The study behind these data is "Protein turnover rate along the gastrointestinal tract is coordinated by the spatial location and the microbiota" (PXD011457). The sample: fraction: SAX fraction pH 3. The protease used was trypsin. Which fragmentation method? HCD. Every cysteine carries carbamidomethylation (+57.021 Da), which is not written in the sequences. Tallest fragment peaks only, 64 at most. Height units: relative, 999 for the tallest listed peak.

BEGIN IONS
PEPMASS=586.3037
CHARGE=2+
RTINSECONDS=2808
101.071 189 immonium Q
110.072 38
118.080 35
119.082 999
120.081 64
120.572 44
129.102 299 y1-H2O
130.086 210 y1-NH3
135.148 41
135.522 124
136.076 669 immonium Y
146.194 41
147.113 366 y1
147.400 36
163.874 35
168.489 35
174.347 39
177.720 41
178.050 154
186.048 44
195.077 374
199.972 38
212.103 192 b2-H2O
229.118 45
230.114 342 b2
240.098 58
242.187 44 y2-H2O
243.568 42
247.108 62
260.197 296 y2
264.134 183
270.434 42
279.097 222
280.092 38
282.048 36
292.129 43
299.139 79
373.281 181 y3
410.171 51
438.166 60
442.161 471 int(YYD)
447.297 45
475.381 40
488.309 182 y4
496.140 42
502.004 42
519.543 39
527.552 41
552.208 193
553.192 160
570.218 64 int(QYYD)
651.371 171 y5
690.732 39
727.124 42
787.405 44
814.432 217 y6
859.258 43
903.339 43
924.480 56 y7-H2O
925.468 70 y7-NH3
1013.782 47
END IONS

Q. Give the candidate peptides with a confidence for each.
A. TQQYYDILK
Confidence: firm
Next best: -

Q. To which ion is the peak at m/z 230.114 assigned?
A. Peak at m/z 230.114, assigned b2: the first 2 residues (TQ), charge 1+.

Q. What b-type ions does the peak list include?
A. b2.